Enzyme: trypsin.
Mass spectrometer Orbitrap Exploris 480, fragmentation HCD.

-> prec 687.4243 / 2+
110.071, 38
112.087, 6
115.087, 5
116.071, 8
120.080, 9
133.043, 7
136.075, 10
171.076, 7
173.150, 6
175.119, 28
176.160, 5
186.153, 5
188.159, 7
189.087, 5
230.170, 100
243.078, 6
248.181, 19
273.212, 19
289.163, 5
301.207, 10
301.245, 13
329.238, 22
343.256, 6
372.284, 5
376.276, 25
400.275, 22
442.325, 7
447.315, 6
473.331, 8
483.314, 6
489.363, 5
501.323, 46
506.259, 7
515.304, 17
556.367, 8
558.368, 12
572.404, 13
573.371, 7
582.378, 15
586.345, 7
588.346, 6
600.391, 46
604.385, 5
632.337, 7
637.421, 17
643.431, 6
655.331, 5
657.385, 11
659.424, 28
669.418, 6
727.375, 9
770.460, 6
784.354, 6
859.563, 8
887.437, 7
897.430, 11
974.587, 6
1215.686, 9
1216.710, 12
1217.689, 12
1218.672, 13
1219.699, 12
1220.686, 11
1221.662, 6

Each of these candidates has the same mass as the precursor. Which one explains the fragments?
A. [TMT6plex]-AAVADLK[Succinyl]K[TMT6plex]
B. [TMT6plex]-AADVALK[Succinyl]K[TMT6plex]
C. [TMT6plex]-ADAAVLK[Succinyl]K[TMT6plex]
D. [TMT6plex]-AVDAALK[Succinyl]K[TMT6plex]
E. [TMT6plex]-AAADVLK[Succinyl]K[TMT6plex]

Candidate D, [TMT6plex]-AVDAALK[Succinyl]K[TMT6plex].

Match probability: 0.90
Explained peaks: y1 +K[TMT6plex] at 376.276, y2 +K[Succinyl] at 604.385, y6 at 974.587, b1 +[TMT6plex]-A at 301.207, b2 +V at 400.275, b3 +D at 515.304, b4 +A at 586.345, b5 +A at 657.385, b6 +L at 770.460, a1 at 273.212, a2 at 372.284, tag ion at 230.170